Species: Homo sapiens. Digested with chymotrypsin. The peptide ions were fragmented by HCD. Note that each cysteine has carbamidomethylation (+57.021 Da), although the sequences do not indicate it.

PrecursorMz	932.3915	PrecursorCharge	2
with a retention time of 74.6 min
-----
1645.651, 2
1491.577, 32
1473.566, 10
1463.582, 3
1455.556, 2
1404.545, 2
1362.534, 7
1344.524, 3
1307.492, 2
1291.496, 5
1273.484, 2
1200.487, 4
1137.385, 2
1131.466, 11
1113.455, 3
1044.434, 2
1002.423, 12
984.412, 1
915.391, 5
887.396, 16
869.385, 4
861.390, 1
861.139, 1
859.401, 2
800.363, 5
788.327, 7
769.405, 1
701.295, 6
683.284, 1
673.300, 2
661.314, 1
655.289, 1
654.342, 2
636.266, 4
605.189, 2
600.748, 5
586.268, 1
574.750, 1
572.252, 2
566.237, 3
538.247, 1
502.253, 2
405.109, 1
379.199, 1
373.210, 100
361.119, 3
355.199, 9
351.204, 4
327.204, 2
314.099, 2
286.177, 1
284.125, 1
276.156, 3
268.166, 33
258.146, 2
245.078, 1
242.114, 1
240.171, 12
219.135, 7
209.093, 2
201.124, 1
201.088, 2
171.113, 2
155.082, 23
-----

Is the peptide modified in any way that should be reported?
No reportable modification.

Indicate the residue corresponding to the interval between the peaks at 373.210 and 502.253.
The two peaks differ by 129.043; this matches glutamate (E), residue mass 129.043.

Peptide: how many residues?
Residues: 18.

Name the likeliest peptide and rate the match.
* SPGLGCTDVDECAEPGLS [almost certain, 99%]

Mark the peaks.
y_4 = 373.210, int(PGL) = 268.166, b_14 = 1491.577, int(PG) = 155.082, b_9 = 887.396, b_10 = 1002.423, b_11 = 1131.466, b_14-H2O = 1473.566, b_4 = 355.199, y_2 = 219.135, b_8 = 788.327, b_13 = 1362.534, b_12 = 1291.496, b_9-H2O = 869.385, b_11-H2O = 1113.455, int(ECA) = 361.119, a_14 = 1463.582, b_13-H2O = 1344.524, y_3 = 276.156, b_7 = 673.300, b_6 = 572.252, y_3-H2O = 258.146, int(AE) = 201.088, b_12-H2O = 1273.484, y_5 = 502.253, b_16 = 1645.651, int(GL) = 171.113, a_9 = 859.401, a_4 = 327.204, b_10-H2O = 984.412, int(DE) = 245.078, int(DEC) = 405.109, int(PGLGCT) = 586.268, b_7-H2O = 655.289, b_3 = 242.114, y_2-H2O = 201.124, int(EPG) = 284.125